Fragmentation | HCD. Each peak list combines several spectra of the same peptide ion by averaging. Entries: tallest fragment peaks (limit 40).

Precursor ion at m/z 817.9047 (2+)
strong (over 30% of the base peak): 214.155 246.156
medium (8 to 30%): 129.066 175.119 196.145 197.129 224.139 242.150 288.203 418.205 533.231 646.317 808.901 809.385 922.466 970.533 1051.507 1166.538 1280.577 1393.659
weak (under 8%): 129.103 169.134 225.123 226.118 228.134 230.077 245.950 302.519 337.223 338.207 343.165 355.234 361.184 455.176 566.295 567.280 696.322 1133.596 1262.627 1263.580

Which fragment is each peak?
175.12: y1
246.16: y2
361.18: y3
418.21: y4
533.23: y5
646.32: y6
809.39: y7
922.47: y8
1051.51: y9
1166.54: y10
1280.58: y11
1393.66: y12
242.15: b2
355.23: b3
224.14: b2-H2O
225.12: b2-NH3
337.22: b3-H2O
338.21: b3-NH3
566.30: b5-H2O
567.28: b5-NH3
696.32: b6-NH3
214.16: a2
808.90: p-H2O 2+
228.13: internal IN
230.08: internal ND
343.17: internal IND

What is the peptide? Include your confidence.
QIINDELYLDGN[+0.9840]AR, very strong

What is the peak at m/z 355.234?
The peak at m/z 355.234 is assigned to b3, which represents the first 3 residues (QII), charge 1+.

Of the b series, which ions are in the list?
b2 and b3.

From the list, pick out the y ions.
y1, y2, y3, y4, y5, y6, y7, y8, y9, y10, y11 and y12.